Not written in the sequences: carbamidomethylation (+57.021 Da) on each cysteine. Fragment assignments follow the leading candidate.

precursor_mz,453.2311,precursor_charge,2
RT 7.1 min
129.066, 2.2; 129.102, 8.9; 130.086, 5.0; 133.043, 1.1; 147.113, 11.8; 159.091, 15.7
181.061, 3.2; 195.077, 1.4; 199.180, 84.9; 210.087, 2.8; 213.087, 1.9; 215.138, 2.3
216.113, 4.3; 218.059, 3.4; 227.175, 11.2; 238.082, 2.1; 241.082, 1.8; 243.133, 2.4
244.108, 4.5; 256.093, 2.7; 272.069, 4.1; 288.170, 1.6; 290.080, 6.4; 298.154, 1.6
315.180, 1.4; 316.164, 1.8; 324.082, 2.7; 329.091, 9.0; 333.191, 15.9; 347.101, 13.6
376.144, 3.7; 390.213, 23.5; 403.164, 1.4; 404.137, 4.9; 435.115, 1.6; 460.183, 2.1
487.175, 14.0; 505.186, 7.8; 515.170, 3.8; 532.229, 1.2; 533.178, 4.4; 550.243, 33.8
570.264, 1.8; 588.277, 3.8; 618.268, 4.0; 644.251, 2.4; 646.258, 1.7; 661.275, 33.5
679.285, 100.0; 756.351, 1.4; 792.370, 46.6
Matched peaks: 129.102 = y1-H2O; 130.086 = y1-NH3; 133.043 = Imm-C(cam); 147.113 = y1; 159.091 = Imm-W; 199.180 = a2; 215.138 = internal-IE-CO; 216.113 = internal-GW-CO; 218.059 = internal-CG; 227.175 = b2; 243.133 = internal-IE; 244.108 = internal-GW; 272.069 = internal-EC-H2O; 290.080 = internal-EC; 315.180 = y2-H2O; 316.164 = y2-NH3; 329.091 = internal-ECG-H2O; 333.191 = y2; 347.101 = internal-ECG; 390.213 = y3; 403.164 = internal-IEC; 404.137 = internal-CGW; 460.183 = internal-IECG; 532.229 = y4-H2O; 533.178 = internal-ECGW; 550.243 = y4; 661.275 = y5-H2O; 679.285 = y5; 792.370 = y6
Putative peptide: LIECGWK 99%
Formula: C41H64N10O11S
Monoisotopic mass: 904.4477 Da
Explained intensity: 87%
Bonds covered: 6 of 6

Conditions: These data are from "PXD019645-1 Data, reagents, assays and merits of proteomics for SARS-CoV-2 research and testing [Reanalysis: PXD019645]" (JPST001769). The peptides come from proteins digested with trypsin. Recorded on Orbitrap Fusion Lumos.